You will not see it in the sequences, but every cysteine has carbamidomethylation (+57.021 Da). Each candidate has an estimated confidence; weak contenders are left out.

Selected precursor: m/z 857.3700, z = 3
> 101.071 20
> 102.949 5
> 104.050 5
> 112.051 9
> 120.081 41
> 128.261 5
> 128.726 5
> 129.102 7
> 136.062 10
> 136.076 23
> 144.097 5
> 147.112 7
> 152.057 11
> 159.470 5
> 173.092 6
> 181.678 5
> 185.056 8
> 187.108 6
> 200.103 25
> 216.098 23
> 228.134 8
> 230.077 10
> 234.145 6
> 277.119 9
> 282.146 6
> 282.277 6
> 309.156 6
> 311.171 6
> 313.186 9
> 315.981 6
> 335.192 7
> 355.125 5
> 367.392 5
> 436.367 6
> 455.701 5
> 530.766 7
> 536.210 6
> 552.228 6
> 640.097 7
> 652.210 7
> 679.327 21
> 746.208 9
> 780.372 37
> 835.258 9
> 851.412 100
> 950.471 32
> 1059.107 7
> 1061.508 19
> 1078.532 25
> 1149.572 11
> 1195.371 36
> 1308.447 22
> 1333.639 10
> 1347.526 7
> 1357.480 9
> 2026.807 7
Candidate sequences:
1. N(deam)DDDSSEAMNDILAQVATNTETSK, 0.85
2. NDDDSSEAMN(deam)DILAQVATNTETSK, 0.15
Modified residues: deamidation on N1
Monoisotopic mass: 2569.0974 Da
Precursor mass error: -3.6 ppm
Order not shown by the fragments: N1-A8, M9-D11, N19-E21
Annotation (first sequence):
> 101.071 20 = immonium Q
> 102.949 5 = unassigned
> 104.050 5 = unassigned
> 112.051 9 = unassigned
> 120.081 41 = unassigned
> 128.261 5 = unassigned
> 128.726 5 = unassigned
> 129.102 7 = y1-18
> 136.062 10 = unassigned
> 136.076 23 = unassigned
> 144.097 5 = unassigned
> 147.112 7 = y1
> 152.057 11 = unassigned
> 159.470 5 = unassigned
> 173.092 6 = AT internal
> 181.678 5 = unassigned
> 185.056 8 = unassigned
> 187.108 6 = unassigned
> 200.103 25 = AQ internal
> 216.098 23 = TN internal
> 228.134 8 = QV internal
> 230.077 10 = ND internal
> 234.145 6 = y2
> 277.119 9 = unassigned
> 282.146 6 = unassigned
> 282.277 6 = unassigned
> 309.156 6 = unassigned
> 311.171 6 = unassigned
> 313.186 9 = LAQ internal
> 315.981 6 = unassigned
> 335.192 7 = y3
> 355.125 5 = unassigned
> 367.392 5 = unassigned
> 436.367 6 = unassigned
> 455.701 5 = unassigned
> 530.766 7 = y10-18^2
> 536.210 6 = unassigned
> 552.228 6 = unassigned
> 640.097 7 = unassigned
> 652.210 7 = unassigned
> 679.327 21 = y6
> 746.208 9 = b7-18
> 780.372 37 = y7
> 835.258 9 = b8
> 851.412 100 = y8
> 950.471 32 = y9
> 1059.107 7 = unassigned
> 1061.508 19 = y10-17
> 1078.532 25 = y10
> 1149.572 11 = y11
> 1195.371 36 = b11
> 1308.447 22 = b12
> 1333.639 10 = unassigned
> 1347.526 7 = unassigned
> 1357.480 9 = unassigned
> 2026.807 7 = unassigned

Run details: The sample was taken from Homo sapiens. Experimental condition: method: Q Exactive. Protein cleavage by trypsin. Fragmentation type: HCD.